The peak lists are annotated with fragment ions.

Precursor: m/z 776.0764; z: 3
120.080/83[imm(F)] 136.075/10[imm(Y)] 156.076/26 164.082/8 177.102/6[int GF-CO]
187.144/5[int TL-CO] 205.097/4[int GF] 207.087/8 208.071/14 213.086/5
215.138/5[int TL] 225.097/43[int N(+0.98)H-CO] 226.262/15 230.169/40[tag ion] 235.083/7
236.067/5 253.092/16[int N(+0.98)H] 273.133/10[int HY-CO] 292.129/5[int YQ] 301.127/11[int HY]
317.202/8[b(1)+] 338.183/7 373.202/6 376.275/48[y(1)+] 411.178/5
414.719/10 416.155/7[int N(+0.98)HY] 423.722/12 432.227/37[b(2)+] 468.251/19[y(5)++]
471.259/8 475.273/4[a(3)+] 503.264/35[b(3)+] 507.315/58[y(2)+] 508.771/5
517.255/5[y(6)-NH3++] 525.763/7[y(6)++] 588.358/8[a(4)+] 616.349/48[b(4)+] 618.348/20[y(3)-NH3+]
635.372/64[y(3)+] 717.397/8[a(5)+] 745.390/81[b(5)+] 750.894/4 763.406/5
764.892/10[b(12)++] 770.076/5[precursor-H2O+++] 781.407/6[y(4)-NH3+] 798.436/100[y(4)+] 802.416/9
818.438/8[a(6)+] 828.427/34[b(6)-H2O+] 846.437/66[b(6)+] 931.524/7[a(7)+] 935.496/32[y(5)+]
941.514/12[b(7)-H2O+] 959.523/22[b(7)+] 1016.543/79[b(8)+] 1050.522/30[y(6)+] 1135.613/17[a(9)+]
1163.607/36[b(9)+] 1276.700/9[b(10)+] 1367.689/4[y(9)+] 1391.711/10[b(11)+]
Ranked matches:
* (+229.16)-SDALETLGFLN(+0.98)HYQMK(+229.16): 0.99
Chemical formula: C99[13C]8H166N22[15N]2O31S; Theoretical neutral mass: 2325.2081 Da; Backbone bonds with an ion: 15 of 15; Source protein: Heterogeneous nuclear ribonucleoprotein L (HNRNPL, P14866); Species: Homo sapiens; Precursor neutral mass: 2325.207 Da

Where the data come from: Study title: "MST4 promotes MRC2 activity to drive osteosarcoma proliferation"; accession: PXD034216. The material is from Homo sapiens. Experimental condition: strain: SaOS-2; material: osteosarcoma cells; tmt mix: MST4 overexpression and empty vector control, three replicates each. For digestion, trypsin was used. The instrument in this experiment was Orbitrap Fusion; ions were fragmented by HCD.